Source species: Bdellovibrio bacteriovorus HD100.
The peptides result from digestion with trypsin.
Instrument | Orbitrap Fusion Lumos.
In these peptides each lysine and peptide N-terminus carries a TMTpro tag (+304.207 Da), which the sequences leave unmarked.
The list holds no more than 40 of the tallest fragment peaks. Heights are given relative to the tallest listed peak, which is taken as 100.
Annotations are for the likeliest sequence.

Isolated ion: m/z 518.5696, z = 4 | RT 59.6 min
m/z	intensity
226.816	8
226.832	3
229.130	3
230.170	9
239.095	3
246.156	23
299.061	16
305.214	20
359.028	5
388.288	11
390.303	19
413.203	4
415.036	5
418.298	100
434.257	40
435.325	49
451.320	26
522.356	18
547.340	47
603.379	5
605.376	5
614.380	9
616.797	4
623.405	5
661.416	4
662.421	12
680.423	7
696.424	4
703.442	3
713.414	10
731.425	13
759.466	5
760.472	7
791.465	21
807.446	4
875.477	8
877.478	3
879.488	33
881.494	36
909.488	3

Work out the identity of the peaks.
451.320 is y1+, 522.356 is y2+, 623.405 is y3+, 680.423 is y4+, 614.380 is y6++, 434.257 is b1+, 547.340 is b2+, 731.425 is b4+, 696.424 is b7++, 662.421 is y4-H2O+, 605.376 is y6-H2O++, 713.414 is b4-H2O+, 413.203 is internal-PSLD, 661.416 is internal-LDK, 305.214 is cleaved tag

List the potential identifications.
EIPSLDKGTAK (99%)

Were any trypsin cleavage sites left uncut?
Uncut after K7; total 1.

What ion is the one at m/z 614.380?
The signal at m/z 614.380 is annotated y6++: the last 6 residues (DKGTAK), charge 2+.

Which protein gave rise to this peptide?
ABC transporter, substrate binding protein (appA, Q6ML31), residues 79 to 89.

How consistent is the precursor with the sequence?
Calculated m/z 518.5699 implies an error of -0.6 ppm.